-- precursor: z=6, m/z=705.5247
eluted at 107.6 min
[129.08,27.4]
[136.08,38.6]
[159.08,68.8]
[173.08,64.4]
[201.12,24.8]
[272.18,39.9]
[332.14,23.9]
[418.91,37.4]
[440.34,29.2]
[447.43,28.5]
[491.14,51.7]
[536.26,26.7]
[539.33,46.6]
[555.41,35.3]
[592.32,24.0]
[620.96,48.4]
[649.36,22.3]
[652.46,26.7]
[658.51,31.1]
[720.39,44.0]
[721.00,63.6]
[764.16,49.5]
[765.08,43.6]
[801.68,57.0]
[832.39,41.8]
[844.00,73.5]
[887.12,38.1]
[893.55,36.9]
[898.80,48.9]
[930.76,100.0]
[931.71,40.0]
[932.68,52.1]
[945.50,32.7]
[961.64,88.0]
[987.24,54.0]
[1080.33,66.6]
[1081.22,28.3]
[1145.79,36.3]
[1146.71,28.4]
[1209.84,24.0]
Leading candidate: YSVWIGGSILASLSTFQQMWISKQEYDESGPSIVHRK
Conf.: fairly confident, 90%
Precursor error: -1.3 ppm
Matched intensity: 56%
Bond coverage: 15 of 36
Residues the ladder does not order: Y1-W4, G6-T15, F16-Q17, K23-D27, E28-S29, P31-S32, H35-K37
Annotated peaks: 129.08 = y1-H2O, 136.08 = immonium Y, 159.08 = immonium W, 332.14 = b3-H2O, 418.91 = y7++, 440.34 = y3, 447.43 = y8++, 536.26 = b4, 539.33 = y4, 555.41 = y10++, 649.36 = b5, 652.46 = y5, 720.39 = y18+++, 764.16 = y19+++, 832.39 = b8-H2O, 887.12 = y15++, 893.55 = y8, 898.80 = y22+++, 930.76 = y16++, 945.50 = b9-H2O, 987.24 = y17++, 1080.33 = y18++, 1145.79 = y19++, 1209.84 = y20++

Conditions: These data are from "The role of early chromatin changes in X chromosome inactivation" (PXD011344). The sample is from Mus musculus. Experimental condition: strain: TX1072 female embryonic stem cell line or derived clone; material: embryonic stem cell nuclear extract; extract: anti-FLAG immunoprecipitation, on-bead digest. Proteins were subjected to digestion with trypsin. Data were collected with HCD fragmentation on Orbitrap Fusion. MS2 resolution: low (0.5 m/z tolerance).